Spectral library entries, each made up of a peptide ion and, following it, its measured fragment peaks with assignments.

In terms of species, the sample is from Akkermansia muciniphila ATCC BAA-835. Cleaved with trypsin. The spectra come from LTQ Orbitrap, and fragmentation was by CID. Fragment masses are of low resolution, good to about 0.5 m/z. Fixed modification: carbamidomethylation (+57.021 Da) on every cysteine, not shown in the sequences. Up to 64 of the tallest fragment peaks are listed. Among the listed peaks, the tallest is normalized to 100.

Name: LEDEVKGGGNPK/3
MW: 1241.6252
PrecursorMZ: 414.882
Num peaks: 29
129.09 2
152.07 1
214.93 7 a2
242.84 14 b2
243.97 2
327.15 2
329.28 2
344.10 1
358.14 2
378.66 17 y8^2
379.34 3
396.64 2
399.51 2
402.99 2
405.49 1
434.34 2
443.46 4
469.06 1
487.07 3 b4
492.18 2
500.91 100 y10^2
502.08 2
529.30 7 y6
556.20 10 y11-18^2
556.83 6
565.23 37 y11^2
565.86 18
585.99 1
657.65 1
Confidence in the match: firm

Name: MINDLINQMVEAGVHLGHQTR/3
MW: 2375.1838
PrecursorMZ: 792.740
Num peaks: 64
456.24 5 b4-18
474.22 10 b4
476.22 5
538.39 7 y10^2
547.37 8
558.03 5
559.29 6 a5
587.09 10 b10^2 or b5
589.26 8
611.75 5
613.21 6
629.24 8
653.62 5
679.45 9
682.10 7
699.69 6
700.32 16 b6
705.21 13
711.42 29 y6
712.05 7
712.81 9
718.36 20 y13^2
727.70 6
733.83 6
743.63 6
744.51 8
749.06 15 y20^3
758.14 7
759.73 6
764.63 10 b14^2
773.37 8
774.25 26
775.46 9
776.48 7
781.45 22
782.52 5
830.17 8
835.37 6
839.02 100 y15^2
839.87 28
850.97 5
887.43 7
895.43 75 y16^2
896.14 43
897.09 14
899.53 6
900.57 5
927.13 5
951.88 16 y17^2
952.56 28
953.47 11
1009.97 45 y18^2
1018.01 7
1058.04 6
1066.39 81 y19^2
1067.09 95
1067.85 7
1068.82 6
1081.88 7
1123.36 12 y20^2
1129.49 10
1154.53 5 b10-18
1420.96 8
1621.15 7
Confidence in the match: firm

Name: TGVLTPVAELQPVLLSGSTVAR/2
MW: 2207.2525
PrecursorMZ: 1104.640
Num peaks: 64
435.81 5
453.99 10 b5-18
472.27 7 b5
590.37 10 y6
638.19 9
650.24 7 b7-18
668.05 5 b7
677.37 20 y7
721.38 10 b8-18
739.29 11 b8
790.49 19 y8
850.32 11 b9-18
868.29 15 b9
869.13 61 y17^2
892.47 15
893.46 9
903.37 14 y9
919.70 32 y18^2
963.34 20 b10-18
964.38 6 b10-18 13C
975.80 11 y19^2
976.63 6
981.35 51 b10
982.28 18 b10 13C
984.59 7 y10-18
990.58 9
1025.86 6
1063.78 5
1073.39 7
1074.24 6
1081.47 17 y11-18 or a11
1082.56 21 y11-17
1086.53 12
1091.43 20 b11-18
1092.63 6 b11-18 13C
1099.48 41 y11
1100.59 5 y11 13C
1227.62 56 y12
1228.80 20 y12 13C
1234.38 5
1305.32 13
1340.63 25 y13
1341.62 13 y13 13C
1418.39 17
1419.41 9
1469.59 28 y14
1470.55 11 y14 13C
1484.64 9
1485.55 46
1486.60 7
1513.66 8 b15-18
1526.83 6
1531.35 21
1532.52 14
1540.57 16 y15
1541.37 9
1542.09 6
1600.22 6
1618.52 10
1619.56 5
1639.64 5 y16
1736.69 100 y17
1737.81 48 y17 13C
1837.78 7 y18
Confidence in the match: firm